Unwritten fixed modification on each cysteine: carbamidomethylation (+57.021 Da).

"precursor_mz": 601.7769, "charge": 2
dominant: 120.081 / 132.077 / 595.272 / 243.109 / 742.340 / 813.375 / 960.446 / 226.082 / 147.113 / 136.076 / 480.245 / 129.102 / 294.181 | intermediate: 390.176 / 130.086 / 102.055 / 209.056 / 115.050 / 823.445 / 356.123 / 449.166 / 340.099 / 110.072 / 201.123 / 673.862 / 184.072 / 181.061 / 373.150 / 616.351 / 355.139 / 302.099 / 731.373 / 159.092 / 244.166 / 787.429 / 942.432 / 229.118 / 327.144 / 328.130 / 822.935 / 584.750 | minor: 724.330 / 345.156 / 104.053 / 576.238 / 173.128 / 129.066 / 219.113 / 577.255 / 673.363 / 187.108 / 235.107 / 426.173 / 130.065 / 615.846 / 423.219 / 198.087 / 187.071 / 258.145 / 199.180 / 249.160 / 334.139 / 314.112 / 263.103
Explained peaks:
- imm F, 120.081
- y5, 595.272
- b2, 243.109
- y6, 742.340
- y7, 813.375
- y8, 960.446
- b2-NH3, 226.082
- y1, 147.113
- y4, 480.245
- y1-H2O, 129.102
- y2, 294.181
- b3, 390.176
- y1-NH3, 130.086
- imm E, 102.055
- internal-FN[Deamidated]GE, 449.166
- b3-NH3, 373.150
- internal-N[Deamidated]GE, 302.099
- y8-H2O, 942.432
- y6-H2O, 724.330
- internal-FA, 219.113
- internal-FN[Deamidated]-CO, 235.107
- y3, 423.219
- internal-GE, 187.071
- internal-AFN[Deamidated], 334.139
- internal-FN[Deamidated], 263.103
Potential peptides:
- NQFAFN[Deamidated]GEFK (0.99)
Molecular formula: C56H75N13O17
Precursor mass error: -0.9 ppm
Explained intensity: 62%
Backbone bonds with an ion: 8 of 9
Species: Homo sapiens
Precursor neutral mass: 1201.539 Da
Residues the ladder does not order: N1-Q2

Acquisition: The sample under study is from Homo sapiens. Experimental condition: method: Q Exactive, LC-MS/MS. Frag. method: HCD.